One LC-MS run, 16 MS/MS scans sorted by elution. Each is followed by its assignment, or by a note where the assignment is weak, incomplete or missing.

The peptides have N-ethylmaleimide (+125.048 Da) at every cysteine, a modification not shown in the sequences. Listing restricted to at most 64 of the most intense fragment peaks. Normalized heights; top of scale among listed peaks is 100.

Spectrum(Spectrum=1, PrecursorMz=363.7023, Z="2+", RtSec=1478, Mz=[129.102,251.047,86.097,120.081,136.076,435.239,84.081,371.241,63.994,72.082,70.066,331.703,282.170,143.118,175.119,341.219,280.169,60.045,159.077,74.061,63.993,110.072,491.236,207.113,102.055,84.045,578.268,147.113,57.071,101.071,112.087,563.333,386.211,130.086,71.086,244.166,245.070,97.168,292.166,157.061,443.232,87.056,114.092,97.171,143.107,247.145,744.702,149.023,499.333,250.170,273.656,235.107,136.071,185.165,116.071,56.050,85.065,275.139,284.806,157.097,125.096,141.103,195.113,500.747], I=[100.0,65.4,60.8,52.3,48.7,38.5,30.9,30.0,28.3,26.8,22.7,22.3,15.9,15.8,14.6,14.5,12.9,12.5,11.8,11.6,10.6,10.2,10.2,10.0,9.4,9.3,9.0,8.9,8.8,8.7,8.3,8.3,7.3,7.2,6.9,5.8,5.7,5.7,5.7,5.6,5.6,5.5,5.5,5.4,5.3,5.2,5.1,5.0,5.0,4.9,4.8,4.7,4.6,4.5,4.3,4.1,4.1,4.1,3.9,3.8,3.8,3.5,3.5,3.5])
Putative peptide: no confident match

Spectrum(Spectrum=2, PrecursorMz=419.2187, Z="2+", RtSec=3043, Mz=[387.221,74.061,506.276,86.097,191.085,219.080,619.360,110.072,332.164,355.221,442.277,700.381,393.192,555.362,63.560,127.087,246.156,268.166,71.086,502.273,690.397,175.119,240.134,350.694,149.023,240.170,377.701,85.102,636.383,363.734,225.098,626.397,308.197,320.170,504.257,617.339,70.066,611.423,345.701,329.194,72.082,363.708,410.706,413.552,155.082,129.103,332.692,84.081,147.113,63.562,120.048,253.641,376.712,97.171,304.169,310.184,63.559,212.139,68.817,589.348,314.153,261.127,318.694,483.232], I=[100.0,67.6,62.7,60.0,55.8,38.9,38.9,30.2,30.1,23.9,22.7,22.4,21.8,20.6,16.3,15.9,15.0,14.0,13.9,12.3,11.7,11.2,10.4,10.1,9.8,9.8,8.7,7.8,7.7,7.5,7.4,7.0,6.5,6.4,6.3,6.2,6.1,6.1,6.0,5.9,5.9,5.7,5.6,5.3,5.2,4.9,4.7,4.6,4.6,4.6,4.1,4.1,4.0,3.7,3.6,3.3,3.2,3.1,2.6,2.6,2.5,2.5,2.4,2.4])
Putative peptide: M[Oxidation]AILM[Oxidation]AR - 0.99
Calculated monoisotopic mass: 836.4248 Da | Cleavages seen: 6 of 6
Matched peaks: 86.097 = imm L/I; 120.048 = a1+; 155.082 = b2-CH4SO+; 175.119 = y1+; 191.085 = a2+; 219.080 = b2+; 246.156 = y2+; 253.641 = y4++; 261.127 = int LM[Oxidation]; 268.166 = b3-CH4SO+; 304.169 = a3+; 310.184 = y5++; 314.153 = b3-H2O+; 329.194 = y3-CH4SO+; 332.164 = b3+; 345.701 = y6++; 387.221 = p-CH4SO++; 393.192 = y3+; 410.706 = p-NH3++; 442.277 = y4-CH4SO+; 506.276 = y4+; 555.362 = y5-CH4SO+; 619.360 = y5+; 626.397 = y6-CH4SO+; 690.397 = y6+

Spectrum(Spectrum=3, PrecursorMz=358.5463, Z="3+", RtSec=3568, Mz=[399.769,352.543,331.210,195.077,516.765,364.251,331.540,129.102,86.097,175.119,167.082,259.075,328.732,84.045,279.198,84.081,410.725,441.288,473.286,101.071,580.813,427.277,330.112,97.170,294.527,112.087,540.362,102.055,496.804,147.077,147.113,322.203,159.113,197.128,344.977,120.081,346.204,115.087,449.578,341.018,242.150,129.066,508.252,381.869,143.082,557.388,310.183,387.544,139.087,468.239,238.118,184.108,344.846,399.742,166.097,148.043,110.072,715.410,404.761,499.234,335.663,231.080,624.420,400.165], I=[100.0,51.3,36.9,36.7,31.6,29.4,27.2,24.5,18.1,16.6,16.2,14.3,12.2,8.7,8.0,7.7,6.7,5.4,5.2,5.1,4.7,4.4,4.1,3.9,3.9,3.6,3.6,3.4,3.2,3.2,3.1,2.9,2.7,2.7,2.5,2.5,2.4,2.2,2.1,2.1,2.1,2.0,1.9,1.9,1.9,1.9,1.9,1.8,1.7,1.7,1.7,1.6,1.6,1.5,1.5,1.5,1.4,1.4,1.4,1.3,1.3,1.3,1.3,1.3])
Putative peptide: QM[Oxidation]AAVLLRR - 0.99
Calculated monoisotopic mass: 1072.6175 Da | Cleavages seen: 6 of 8
Matched peaks: 84.045 = imm Q-NH3; 86.097 = imm L/I; 101.071 = a1+; 112.087 = imm R-NH3; 115.087 = int AA-CO; 143.082 = int AA; 175.119 = y1+; 242.150 = int AAV; 259.075 = b2-NH3+; 279.198 = y4++; 328.732 = y5++; 330.112 = b3-NH3+; 352.543 = p-H2O+++; 364.251 = y6++; 399.769 = y7++; 400.165 = b4-H2O+; 427.277 = y3-NH3+; 441.288 = y8-CH4SO++; 473.286 = y8++; 499.234 = b5-H2O+; 540.362 = y4-NH3+; 557.388 = y4+

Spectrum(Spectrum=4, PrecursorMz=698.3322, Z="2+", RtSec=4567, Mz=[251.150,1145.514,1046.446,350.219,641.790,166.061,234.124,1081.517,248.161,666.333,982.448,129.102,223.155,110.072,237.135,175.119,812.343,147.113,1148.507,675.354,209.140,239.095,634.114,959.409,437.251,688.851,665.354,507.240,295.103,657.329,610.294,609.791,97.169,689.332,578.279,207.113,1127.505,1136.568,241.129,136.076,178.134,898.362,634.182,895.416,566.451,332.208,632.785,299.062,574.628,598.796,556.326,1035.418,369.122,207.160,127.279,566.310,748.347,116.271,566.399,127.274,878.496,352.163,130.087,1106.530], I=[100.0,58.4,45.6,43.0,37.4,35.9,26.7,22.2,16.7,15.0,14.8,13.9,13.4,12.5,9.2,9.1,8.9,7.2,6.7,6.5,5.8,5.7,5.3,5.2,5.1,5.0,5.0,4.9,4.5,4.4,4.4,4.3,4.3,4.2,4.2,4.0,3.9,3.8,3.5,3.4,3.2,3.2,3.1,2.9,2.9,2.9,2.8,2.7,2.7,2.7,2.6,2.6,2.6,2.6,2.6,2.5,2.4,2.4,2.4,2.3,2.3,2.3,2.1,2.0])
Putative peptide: IHVSFSM[Oxidation]AGSDTK - 0.99
Calculated monoisotopic mass: 1394.6500 Da | Cleavages seen: 9 of 12
Matched peaks: 110.072 = imm H; 129.102 = y1-H2O+; 130.087 = y1-NH3+; 147.113 = y1+; 209.140 = int HV-CO; 223.155 = a2+; 237.135 = int HV; 248.161 = y2+; 251.150 = b2+; 332.208 = b3-H2O+; 350.219 = b3+; 437.251 = b4+; 507.240 = y5+; 566.310 = b5-H2O+; 578.279 = y6+; 609.791 = y12-CH4SO++; 610.294 = y12-CH4SO++ isotope; 632.785 = y12-H2O++; 641.790 = y12++; 666.333 = p-CH4SO++; 689.332 = p-H2O++; 748.347 = y8-CH4SO+; 812.343 = y8+; 895.416 = y9-CH4SO+; 959.409 = y9+; 982.448 = y10-CH4SO+; 1046.446 = y10+; 1081.517 = y11-CH4SO+; 1127.505 = y11-H2O+; 1145.514 = y11+; 1148.507 = b11+

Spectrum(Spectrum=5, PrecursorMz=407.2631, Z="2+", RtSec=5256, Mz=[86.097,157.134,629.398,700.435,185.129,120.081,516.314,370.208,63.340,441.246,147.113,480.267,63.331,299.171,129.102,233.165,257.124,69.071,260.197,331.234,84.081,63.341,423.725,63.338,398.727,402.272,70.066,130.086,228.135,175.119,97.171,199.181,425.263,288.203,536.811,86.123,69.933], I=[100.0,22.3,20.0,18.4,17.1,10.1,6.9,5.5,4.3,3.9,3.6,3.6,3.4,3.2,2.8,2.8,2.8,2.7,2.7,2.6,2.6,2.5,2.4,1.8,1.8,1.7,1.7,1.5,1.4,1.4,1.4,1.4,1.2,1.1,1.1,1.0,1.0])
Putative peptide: IAINAAIK - 0.98
Calculated monoisotopic mass: 812.5120 Da | Cleavages seen: 7 of 7
Matched peaks: 84.081 = imm K-NH3; 86.097 = imm L/I; 129.102 = y1-H2O+; 130.086 = y1-NH3+; 147.113 = y1+; 157.134 = a2+; 185.129 = b2+; 228.135 = int IN; 257.124 = int NAA; 260.197 = y2+; 299.171 = int AIN; 331.234 = y3+; 370.208 = int AINA; 402.272 = y4+; 516.314 = y5+; 629.398 = y6+; 700.435 = y7+

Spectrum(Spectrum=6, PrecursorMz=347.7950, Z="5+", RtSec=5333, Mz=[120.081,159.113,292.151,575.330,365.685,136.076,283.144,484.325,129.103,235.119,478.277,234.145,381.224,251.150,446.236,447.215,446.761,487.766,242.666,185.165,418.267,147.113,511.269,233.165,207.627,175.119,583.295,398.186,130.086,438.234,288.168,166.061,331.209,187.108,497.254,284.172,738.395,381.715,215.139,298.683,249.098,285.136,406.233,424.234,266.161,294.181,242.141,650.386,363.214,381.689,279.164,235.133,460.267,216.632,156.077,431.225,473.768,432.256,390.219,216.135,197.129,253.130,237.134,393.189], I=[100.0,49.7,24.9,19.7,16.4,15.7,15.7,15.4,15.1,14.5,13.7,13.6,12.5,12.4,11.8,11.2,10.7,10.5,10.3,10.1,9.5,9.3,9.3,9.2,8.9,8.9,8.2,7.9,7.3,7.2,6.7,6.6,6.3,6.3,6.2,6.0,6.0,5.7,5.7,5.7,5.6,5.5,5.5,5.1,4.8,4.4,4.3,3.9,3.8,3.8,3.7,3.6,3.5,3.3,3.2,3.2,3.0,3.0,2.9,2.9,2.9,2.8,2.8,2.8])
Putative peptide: SVLHM[Oxidation]VIQHVPPPHK - 0.99
Calculated monoisotopic mass: 1733.9399 Da | Cleavages seen: 7 of 14
Matched peaks: 129.103 = y1-H2O+; 130.086 = y1-NH3+; 147.113 = y1+; 159.113 = a2+; 187.108 = b2+; 266.161 = y2-H2O+; 284.172 = y2+; 288.168 = y5++; 294.181 = int VPP; 363.214 = y3-H2O+; 381.224 = y3+; 398.186 = int LHM[Oxidation]; 406.233 = y7++; 460.267 = y4-H2O+; 478.277 = y4+; 497.254 = int VLHM[Oxidation]; 575.330 = y5+

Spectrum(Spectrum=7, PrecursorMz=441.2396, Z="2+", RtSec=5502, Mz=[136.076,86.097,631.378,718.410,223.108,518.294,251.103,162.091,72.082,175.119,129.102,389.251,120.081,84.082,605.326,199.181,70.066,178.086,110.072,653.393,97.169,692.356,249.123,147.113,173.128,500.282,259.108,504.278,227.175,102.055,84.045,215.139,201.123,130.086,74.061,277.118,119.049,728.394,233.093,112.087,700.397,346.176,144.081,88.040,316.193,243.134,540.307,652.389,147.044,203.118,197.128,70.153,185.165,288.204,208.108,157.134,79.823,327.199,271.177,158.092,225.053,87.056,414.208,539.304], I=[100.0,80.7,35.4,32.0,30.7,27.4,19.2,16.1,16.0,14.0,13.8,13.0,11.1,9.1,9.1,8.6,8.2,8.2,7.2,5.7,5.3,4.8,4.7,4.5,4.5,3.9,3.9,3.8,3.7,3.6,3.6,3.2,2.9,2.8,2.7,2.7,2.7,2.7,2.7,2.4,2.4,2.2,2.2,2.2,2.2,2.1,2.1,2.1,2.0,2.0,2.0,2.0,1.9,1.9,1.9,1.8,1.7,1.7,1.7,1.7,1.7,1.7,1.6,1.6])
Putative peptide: YSIETLR - 0.95
Calculated monoisotopic mass: 880.4654 Da | Cleavages seen: 6 of 6
Matched peaks: 74.061 = imm T; 84.045 = imm E-H2O; 86.097 = imm L/I; 102.055 = imm E; 112.087 = imm R-NH3; 136.076 = imm Y; 158.092 = y1-NH3+; 173.128 = int SI-CO; 175.119 = y1+; 197.128 = int TL-H2O; 201.123 = int SI; 215.139 = int TL; 223.108 = a2+; 233.093 = b2-H2O+; 243.134 = int IE; 251.103 = b2+; 271.177 = y2-NH3+; 288.204 = y2+; 316.193 = y5++; 346.176 = b3-H2O+; 389.251 = y3+; 500.282 = y4-H2O+; 518.294 = y4+; 631.378 = y5+; 700.397 = y6-H2O+; 718.410 = y6+

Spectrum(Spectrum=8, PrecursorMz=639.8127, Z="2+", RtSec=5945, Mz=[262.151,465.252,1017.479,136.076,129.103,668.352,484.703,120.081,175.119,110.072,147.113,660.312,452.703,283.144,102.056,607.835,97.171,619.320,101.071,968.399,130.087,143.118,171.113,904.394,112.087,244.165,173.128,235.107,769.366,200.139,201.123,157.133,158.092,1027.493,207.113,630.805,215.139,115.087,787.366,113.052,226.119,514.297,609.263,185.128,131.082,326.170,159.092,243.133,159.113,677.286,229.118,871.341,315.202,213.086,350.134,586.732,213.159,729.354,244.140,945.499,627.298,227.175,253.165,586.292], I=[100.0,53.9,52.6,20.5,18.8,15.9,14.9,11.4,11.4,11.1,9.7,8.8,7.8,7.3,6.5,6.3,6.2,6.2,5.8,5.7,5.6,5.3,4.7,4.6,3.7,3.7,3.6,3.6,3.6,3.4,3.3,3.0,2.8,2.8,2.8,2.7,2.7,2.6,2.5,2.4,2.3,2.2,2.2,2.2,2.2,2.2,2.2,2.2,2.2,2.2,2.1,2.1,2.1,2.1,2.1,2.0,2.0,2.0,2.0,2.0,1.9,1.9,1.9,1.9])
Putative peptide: YADLRPWDSR - 0.45
Matched peaks: 112.087 = imm R-NH3; 136.076 = imm Y; 158.092 = y1-NH3+; 159.092 = imm W; 175.119 = y1+; 201.123 = int DL-CO; 207.113 = a2+; 229.118 = int DL; 235.107 = b2+; 244.140 = y2-H2O+; 262.151 = y2+; 350.134 = b3+; 465.252 = y7++; 619.320 = b5+; 630.805 = p-H2O++; 660.312 = y5+; 1017.479 = b8+; 1027.493 = y8-NH3+

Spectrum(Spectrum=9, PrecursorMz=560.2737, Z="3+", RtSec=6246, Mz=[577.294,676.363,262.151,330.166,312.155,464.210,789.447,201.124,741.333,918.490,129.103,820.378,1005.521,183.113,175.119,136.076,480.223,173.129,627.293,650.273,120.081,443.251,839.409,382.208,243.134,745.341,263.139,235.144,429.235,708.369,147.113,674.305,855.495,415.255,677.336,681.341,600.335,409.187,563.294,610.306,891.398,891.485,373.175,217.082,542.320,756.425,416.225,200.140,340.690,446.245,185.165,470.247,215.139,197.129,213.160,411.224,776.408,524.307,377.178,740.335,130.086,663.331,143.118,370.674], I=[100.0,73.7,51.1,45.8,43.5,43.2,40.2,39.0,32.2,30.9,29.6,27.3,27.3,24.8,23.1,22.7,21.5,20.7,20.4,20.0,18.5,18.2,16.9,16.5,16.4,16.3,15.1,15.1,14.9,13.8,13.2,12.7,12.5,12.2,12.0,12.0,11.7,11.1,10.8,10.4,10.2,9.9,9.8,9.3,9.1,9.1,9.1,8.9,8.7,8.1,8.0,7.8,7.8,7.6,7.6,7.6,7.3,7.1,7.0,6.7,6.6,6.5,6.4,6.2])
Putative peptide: HKEVDVMVNFASM[Oxidation]R - 0.90
Calculated monoisotopic mass: 1677.7967 Da | Cleavages seen: 7 of 13
Matched peaks: 120.081 = imm F; 175.119 = y1+; 409.187 = y3+; 416.225 = y4-CH4SO+; 480.223 = y4+; 563.294 = y5-CH4SO+; 627.293 = y5+; 677.336 = y6-CH4SO+; 708.369 = b6+; 741.333 = y6+; 776.408 = y7-CH4SO+; 839.409 = b7+
Probably co-isolated: LSELVLSDSR [z=2] - 201.124 = b2+; 262.151 = y2+; 330.166 = b3+; 377.178 = y3+; 443.251 = b4+; 464.210 = y4+; 542.320 = b5+; 577.294 = y5+; 676.363 = y6+; 789.447 = y7+; 918.490 = y8+; 1005.521 = y9+

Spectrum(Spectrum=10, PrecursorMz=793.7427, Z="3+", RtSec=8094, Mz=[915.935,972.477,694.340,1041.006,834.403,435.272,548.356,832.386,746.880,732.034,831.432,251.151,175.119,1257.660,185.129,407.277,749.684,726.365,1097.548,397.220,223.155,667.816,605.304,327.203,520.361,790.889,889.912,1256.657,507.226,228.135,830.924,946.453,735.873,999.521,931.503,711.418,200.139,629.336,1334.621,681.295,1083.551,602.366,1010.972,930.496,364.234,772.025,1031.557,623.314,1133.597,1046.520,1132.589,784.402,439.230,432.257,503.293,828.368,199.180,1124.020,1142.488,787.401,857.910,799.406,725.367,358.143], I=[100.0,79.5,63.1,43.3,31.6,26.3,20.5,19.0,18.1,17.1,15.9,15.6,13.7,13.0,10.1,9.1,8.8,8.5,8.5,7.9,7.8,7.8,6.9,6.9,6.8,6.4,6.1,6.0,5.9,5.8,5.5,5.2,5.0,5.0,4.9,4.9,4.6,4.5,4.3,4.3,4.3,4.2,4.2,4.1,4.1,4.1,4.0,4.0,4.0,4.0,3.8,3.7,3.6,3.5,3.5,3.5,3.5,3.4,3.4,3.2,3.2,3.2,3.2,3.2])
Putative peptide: unknown

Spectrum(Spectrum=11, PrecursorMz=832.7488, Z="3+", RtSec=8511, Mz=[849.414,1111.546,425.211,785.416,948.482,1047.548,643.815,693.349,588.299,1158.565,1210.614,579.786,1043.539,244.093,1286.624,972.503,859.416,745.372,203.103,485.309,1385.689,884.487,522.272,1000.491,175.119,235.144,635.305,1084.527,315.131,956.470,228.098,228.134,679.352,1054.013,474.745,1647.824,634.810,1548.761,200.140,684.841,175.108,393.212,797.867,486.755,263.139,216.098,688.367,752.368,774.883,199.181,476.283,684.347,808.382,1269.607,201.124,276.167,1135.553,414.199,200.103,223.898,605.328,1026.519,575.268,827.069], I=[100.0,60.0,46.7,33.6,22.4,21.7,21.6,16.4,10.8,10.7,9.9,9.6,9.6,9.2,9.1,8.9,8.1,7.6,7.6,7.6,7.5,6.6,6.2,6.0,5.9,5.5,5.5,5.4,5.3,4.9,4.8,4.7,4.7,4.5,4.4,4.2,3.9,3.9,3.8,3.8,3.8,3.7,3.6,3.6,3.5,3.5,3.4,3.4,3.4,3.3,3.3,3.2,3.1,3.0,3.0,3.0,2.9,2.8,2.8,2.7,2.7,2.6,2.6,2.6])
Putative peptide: no confident match

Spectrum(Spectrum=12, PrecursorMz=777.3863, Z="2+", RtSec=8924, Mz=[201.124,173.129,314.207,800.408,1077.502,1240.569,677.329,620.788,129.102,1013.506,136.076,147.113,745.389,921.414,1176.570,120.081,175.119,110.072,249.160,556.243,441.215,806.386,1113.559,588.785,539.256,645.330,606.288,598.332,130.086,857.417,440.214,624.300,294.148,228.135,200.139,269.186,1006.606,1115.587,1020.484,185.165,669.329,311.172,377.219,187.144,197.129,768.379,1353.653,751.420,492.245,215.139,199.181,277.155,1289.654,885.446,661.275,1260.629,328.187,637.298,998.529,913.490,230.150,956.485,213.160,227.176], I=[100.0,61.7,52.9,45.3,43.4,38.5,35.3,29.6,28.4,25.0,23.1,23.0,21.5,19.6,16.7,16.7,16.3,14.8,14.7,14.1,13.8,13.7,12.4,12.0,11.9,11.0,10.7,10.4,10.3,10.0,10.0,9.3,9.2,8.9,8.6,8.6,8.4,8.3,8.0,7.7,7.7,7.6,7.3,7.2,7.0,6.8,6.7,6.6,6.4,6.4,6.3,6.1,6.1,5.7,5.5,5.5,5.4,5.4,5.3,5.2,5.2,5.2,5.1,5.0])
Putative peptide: SLLYGVDHIDFM[Oxidation]K - 0.99
Calculated monoisotopic mass: 1552.7596 Da | Cleavages seen: 11 of 12
Matched peaks: 110.072 = imm H; 120.081 = imm F; 129.102 = y1-H2O+; 130.086 = y1-NH3+; 136.076 = imm Y; 147.113 = y1+; 173.129 = a2+; 199.181 = int LL-CO; 201.124 = b2+; 227.176 = int LL; 230.150 = y2-CH4SO+; 249.160 = int LY-CO; 277.155 = int LY; 294.148 = y2+; 314.207 = b3+; 377.219 = y3-CH4SO+; 441.215 = y3+; 492.245 = y4-CH4SO+; 539.256 = y9++; 556.243 = y4+; 588.785 = y10-CH4SO++; 620.788 = y10++; 645.330 = y11-CH4SO++; 669.329 = y5+; 677.329 = y11++; 745.389 = p-CH4SO++; 768.379 = p-H2O++; 806.386 = y6+; 857.417 = y7-CH4SO+; 885.446 = b8+; 921.414 = y7+; 956.485 = y8-CH4SO+; 998.529 = b9+; 1013.506 = y9-CH4SO+; 1020.484 = y8+; 1077.502 = y9+; 1113.559 = b10+; 1176.570 = y10-CH4SO+; 1240.569 = y10+; 1260.629 = b11+; 1289.654 = y11-CH4SO+; 1353.653 = y11+

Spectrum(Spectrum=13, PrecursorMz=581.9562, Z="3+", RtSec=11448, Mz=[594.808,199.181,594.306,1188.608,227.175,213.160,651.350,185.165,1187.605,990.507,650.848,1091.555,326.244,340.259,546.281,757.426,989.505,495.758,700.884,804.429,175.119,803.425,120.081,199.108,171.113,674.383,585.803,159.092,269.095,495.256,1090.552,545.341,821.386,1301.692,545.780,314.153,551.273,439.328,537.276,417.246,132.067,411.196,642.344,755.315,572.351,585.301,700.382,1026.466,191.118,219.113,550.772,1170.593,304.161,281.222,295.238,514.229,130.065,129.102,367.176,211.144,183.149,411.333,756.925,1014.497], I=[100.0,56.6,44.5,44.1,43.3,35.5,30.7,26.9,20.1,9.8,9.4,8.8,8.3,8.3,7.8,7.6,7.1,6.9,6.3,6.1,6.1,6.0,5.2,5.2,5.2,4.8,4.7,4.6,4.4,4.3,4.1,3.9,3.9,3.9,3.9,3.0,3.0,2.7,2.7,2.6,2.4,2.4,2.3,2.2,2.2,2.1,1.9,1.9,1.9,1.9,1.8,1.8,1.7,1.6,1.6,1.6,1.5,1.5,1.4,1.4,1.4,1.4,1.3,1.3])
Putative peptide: FAALMAISAIGEGCHK - 0.60
Matched peaks: 120.081 = imm F; 129.102 = y1-H2O+; 191.118 = a2+; 219.113 = b2+; 700.382 = b7-H2O+; 755.315 = y6+; 1026.466 = y9+

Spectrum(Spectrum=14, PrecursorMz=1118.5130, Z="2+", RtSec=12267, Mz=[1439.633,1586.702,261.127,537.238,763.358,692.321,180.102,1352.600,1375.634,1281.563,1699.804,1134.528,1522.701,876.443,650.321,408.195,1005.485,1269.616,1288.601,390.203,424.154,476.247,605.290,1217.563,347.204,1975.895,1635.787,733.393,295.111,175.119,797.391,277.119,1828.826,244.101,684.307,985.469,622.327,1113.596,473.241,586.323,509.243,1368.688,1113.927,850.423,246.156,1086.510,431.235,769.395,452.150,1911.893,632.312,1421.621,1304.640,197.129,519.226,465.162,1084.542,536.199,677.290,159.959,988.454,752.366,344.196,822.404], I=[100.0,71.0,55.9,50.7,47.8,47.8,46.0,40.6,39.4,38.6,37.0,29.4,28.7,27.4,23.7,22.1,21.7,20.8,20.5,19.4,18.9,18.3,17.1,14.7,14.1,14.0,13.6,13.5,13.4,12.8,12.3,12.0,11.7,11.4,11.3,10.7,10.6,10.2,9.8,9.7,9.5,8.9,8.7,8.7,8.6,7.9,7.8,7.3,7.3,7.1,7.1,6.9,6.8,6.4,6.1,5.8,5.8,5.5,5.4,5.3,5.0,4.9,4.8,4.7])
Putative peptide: unassigned

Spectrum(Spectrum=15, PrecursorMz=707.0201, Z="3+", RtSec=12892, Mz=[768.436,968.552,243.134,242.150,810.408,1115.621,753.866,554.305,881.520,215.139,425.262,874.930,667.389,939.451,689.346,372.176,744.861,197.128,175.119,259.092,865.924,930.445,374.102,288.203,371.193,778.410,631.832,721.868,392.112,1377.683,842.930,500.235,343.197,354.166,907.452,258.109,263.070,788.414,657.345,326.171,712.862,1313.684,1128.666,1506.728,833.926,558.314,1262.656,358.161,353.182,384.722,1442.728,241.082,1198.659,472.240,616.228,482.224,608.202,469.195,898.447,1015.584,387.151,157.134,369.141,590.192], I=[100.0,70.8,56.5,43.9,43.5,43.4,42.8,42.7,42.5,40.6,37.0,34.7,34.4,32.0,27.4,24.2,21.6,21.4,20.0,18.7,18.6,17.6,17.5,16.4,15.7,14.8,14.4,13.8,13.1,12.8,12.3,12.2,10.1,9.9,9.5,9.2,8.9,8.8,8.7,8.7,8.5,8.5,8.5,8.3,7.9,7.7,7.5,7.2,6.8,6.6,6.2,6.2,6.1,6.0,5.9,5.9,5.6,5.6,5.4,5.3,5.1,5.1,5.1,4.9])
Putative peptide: GALEEIEDM[Oxidation]FSITLEHLR - 0.99
Calculated monoisotopic mass: 2118.0303 Da | Cleavages seen: 15 of 17
Matched peaks: 175.119 = y1+; 197.128 = int IT-H2O; 215.139 = int IT; 241.082 = int EE-H2O; 242.150 = b3+; 243.134 = int LE; 259.092 = int EE; 263.070 = int DM[Oxidation]; 288.203 = y2+; 343.197 = a4+; 353.182 = b4-H2O+; 354.166 = int LEE-H2O; 358.161 = int IED; 371.193 = b4+; 372.176 = int LEE; 374.102 = int EDM[Oxidation]-H2O; 384.722 = y6++; 392.112 = int EDM[Oxidation]; 425.262 = y3+; 472.240 = a5+; 482.224 = b5-H2O+; 500.235 = b5+; 554.305 = y4+; 558.314 = y9++; 631.832 = y10++; 657.345 = y11-CH4SO++; 667.389 = y5+; 689.346 = y11++; 721.868 = y12-CH4SO++; 744.861 = y12-H2O++; 753.866 = y12++; 768.436 = y6+; 778.410 = y13-CH4SO++; 810.408 = y13++; 842.930 = y14-CH4SO++; 865.924 = y14-H2O++; 874.930 = y14++; 881.520 = y7+; 907.452 = y15-CH4SO++; 930.445 = y15-H2O++; 939.451 = y15++; 968.552 = y8+; 1115.621 = y9+; 1198.659 = y10-CH4SO+; 1262.656 = y10+; 1313.684 = y11-CH4SO+; 1377.683 = y11+; 1442.728 = y12-CH4SO+; 1506.728 = y12+

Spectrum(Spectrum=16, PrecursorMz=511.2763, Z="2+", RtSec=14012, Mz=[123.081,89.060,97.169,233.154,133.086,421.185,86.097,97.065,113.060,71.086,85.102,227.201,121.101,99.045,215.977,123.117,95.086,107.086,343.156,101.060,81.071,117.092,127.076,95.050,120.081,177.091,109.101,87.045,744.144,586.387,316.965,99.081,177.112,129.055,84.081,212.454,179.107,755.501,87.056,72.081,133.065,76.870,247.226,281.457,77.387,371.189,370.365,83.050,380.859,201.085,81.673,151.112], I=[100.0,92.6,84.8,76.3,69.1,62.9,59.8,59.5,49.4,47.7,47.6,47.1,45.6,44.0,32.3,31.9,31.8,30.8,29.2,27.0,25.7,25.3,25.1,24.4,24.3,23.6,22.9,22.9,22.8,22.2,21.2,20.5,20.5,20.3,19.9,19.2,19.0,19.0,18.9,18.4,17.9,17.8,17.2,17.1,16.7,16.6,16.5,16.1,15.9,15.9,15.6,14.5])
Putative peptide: no peptide assigned

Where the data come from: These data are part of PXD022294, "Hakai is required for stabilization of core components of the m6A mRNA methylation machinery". The biological source of the sample is Drosophila melanogaster. Experimental condition: strain: S2R+; material: cells; genotype: control knockdown (lacZ dsRNA). Enzyme: trypsin. Recorded with HCD fragmentation (instrument: Q Exactive Plus).